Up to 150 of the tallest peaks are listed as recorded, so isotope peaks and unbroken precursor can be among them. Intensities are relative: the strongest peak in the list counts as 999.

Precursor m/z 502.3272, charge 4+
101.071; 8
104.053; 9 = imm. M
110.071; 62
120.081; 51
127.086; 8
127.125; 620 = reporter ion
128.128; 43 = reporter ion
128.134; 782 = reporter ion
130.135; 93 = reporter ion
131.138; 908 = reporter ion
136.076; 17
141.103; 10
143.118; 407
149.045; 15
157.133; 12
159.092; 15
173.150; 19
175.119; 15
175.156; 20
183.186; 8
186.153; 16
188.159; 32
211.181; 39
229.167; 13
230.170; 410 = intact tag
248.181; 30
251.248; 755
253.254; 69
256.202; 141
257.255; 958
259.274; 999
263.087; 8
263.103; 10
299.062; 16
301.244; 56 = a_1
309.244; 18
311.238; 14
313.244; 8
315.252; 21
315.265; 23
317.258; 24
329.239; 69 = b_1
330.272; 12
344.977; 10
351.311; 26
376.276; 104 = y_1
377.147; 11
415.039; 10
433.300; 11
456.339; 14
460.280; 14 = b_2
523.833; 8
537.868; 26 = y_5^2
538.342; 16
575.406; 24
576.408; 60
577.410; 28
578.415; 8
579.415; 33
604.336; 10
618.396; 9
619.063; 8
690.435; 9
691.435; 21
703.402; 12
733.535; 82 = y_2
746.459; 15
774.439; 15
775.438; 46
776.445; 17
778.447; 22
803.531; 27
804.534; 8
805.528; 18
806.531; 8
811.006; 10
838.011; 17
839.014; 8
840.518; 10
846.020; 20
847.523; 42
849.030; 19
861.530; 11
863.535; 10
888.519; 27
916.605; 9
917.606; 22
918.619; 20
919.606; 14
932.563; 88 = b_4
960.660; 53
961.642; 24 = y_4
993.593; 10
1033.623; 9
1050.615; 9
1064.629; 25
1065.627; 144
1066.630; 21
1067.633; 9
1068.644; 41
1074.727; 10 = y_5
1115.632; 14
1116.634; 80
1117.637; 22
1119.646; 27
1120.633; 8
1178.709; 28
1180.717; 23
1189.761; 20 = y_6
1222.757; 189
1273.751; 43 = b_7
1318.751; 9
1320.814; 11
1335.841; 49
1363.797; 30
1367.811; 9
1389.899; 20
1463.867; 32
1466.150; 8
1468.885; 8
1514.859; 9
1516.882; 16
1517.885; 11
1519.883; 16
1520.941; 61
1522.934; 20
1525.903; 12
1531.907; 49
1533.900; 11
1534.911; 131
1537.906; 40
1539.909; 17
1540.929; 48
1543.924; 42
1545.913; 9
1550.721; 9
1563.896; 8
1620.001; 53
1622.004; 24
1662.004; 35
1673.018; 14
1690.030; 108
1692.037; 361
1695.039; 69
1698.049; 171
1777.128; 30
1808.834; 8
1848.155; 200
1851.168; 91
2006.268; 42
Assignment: [+229.1629]-VMK[+229.1629]DILDK[+229.1629]K[+229.1629] (prob. 90%)
Modified residues: a TMT 6/10/11-plex tag on the N-terminus, a TMT 6/10/11-plex tag on K3, a TMT 6/10/11-plex tag on K8 and a TMT 6/10/11-plex tag on K9; Precursor error: +0.8 ppm; Matched intensity: 32%; Backbone bonds with an ion: 7 of 8; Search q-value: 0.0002; Residues whose order the peaks leave open: L6-D7

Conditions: The sample derives from Mytilus galloprovincialis. Sample conditions: run type: fraction series; material: gills; mixed conditions: control, solvent control (acetone) and TDCPP 10 µg/L at 7 and 28 days; extract: high pH reversed-phase peptide fraction; fraction: fraction 7. Proteolysis: trypsin. Instrument of acquisition: LTQ Orbitrap Elite.